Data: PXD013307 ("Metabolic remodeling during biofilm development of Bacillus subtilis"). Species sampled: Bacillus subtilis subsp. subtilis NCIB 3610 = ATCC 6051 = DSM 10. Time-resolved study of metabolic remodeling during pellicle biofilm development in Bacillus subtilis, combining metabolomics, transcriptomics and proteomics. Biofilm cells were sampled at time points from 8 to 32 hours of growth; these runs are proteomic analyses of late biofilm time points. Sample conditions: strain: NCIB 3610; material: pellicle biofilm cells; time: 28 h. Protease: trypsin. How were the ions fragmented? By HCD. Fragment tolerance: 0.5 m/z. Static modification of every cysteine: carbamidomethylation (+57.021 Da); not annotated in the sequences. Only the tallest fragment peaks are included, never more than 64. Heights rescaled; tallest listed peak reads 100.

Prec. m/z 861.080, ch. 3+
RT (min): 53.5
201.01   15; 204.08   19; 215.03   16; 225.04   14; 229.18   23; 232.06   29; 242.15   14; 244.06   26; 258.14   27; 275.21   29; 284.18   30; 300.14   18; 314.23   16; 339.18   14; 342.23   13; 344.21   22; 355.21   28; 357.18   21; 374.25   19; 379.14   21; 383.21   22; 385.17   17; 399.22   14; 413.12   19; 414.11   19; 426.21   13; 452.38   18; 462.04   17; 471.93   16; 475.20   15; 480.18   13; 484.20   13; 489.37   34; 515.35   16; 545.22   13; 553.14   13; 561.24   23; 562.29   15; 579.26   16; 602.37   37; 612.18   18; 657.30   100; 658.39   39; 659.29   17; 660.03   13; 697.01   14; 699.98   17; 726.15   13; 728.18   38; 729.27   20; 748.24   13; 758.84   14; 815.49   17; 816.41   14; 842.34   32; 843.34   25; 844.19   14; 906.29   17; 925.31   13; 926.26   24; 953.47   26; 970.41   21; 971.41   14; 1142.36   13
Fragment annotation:
275.21 y2 +QK
374.25 y3 +V
489.37 y4 +D
657.30 y6 +PA
728.18 y7 +A
842.34 y8 +N
970.41 y9 +Q
232.06 b2 +CA
379.14 b3 +F
480.18 b4 +T
579.26 b5 +V
726.15 b6 +M[Oxidation]
1142.36 b10
258.14 y2-NH3
357.18 y3-NH3
953.47 y9-NH3
561.24 b5-H2O
204.08 a2
658.39 y6 isotope
729.27 y7 isotope
971.41 y9 isotope
Proposed peptide: CAFTVM[Oxidation]TDSLLDQLQNAPADVQK [99%]
Modifications: oxidation on M6
Calculated monoisotopic mass: 2580.2200 Da
From protein: Isochorismatase (dhbB, P45743)